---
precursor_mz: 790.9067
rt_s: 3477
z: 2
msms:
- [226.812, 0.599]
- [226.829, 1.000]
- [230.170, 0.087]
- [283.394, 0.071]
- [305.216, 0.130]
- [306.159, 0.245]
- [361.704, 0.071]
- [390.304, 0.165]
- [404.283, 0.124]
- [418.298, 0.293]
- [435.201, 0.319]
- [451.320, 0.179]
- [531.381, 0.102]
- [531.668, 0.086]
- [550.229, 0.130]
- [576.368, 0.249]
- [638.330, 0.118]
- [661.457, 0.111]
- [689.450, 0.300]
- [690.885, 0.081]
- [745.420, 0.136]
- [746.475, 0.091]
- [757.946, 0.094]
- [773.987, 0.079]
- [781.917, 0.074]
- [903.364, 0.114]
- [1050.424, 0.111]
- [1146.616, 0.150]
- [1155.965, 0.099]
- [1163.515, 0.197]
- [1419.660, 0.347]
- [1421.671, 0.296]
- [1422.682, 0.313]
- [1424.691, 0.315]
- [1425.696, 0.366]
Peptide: [+304.2071]-IIFHSEDEMR (secure)
Molecular formula: C63[13C]7H110N16[15N]2O21S
Bond coverage: 6 of 9
From protein: Dihydroorotase (pyrC, Q6MJT0)
Position in protein: 185-194
Protein's organism: Bdellovibrio bacteriovorus
Observed mass: 1579.799 Da
Order not shown by the fragments: H4-E6, M9-R10
Fragment assignments: y2 = 306.159; y3 = 435.201; y4 = 550.229; y7 = 903.364; y8 = 1050.424; y9 = 1163.515; b1 = 418.298; b2 = 531.381; b7 = 1146.616; b8++ = 638.330; a1 = 390.304; cleaved tag = 305.216

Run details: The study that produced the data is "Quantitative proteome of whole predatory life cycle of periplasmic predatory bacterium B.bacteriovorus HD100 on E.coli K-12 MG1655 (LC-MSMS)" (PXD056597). Organism(s): Bdellovibrio bacteriovorus HD100. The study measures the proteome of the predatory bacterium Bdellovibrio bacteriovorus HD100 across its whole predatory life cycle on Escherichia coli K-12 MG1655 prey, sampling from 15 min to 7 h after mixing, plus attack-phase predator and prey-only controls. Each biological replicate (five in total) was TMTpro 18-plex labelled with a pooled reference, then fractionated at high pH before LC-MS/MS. Experimental condition: strain: HD100 and K-12 MG1655; material: cell pellet; genotype: wild type; medium: Ca/HEPES buffer. Proteolytic enzyme: trypsin. The measurements were made on Orbitrap Fusion Lumos.